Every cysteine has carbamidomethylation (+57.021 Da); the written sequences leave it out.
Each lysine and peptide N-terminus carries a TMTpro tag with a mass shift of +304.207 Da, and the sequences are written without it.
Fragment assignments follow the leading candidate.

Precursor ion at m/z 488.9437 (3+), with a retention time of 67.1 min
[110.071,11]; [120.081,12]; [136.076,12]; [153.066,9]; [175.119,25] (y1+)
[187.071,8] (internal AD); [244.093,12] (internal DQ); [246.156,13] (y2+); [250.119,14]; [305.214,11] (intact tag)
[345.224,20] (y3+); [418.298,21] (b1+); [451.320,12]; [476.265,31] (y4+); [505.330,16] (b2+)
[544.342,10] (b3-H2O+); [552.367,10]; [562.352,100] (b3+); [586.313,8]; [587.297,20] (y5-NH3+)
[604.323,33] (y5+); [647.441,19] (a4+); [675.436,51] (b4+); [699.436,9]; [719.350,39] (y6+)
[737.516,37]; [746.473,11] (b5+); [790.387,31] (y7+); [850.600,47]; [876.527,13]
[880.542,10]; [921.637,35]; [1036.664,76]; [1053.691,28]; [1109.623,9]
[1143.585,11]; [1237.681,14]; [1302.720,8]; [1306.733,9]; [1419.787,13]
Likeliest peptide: LSGLADQMVAR
P(correct): 0.99
PTMs: only the fixed ones
Molecular formula: C56[13C]7H110N16[15N]2O19S
Cleavages seen: 10 of 10
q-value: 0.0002
Species: Rattus norvegicus
Order not fixed by the main ion series: none

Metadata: The origin of the sample is Rattus norvegicus. Recorded for this sample: material: hippocampus; time: aged (70 weeks old at start); tmt mix: ethanol gavage and water gavage rats; fraction: 8. Enzyme: trypsin. The instrument used was Q Exactive HF.